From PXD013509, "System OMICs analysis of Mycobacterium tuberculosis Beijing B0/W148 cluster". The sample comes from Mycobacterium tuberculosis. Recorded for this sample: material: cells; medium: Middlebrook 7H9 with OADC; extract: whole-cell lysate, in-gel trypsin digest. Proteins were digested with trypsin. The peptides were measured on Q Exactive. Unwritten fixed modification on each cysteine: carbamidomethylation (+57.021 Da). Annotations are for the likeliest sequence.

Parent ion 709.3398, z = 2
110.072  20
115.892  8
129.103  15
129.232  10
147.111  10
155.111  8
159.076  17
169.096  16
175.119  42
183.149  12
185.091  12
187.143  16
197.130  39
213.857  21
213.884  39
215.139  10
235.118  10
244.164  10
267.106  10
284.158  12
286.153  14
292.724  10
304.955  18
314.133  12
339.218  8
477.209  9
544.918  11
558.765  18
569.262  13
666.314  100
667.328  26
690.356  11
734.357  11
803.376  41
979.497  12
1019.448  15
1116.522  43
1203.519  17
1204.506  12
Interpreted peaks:
| m/z | ion |
|---|---|
| 110.072 | H immonium |
| 175.119 | y1 |
| 185.091 | int SP |
| 187.143 | a2 |
| 197.130 | b2-H2O |
| 215.139 | b2 |
| 235.118 | int HP |
| 267.106 | int EH |
| 284.158 | b3-H2O |
| 314.133 | int PSE |
| 558.765 | y10²⁺ |
| 569.262 | y5 |
| 666.314 | y6 |
| 734.357 | b7-H2O |
| 803.376 | y7 |
| 1019.448 | y9 |
| 1116.522 | y10 |
| 1203.519 | y11 |
Best candidate: LTSPSEHPYGSSR
Est. probability: 0.99
Lower-ranked matches: n/a
Mods: none | Error: +1.2 ppm | Matched intensity: 60% | Source protein: dCTP deaminase, dUMP-forming (dcd, P9WP17) | Stretches of unproven order: L1-T2, S5-E6, Y9-S12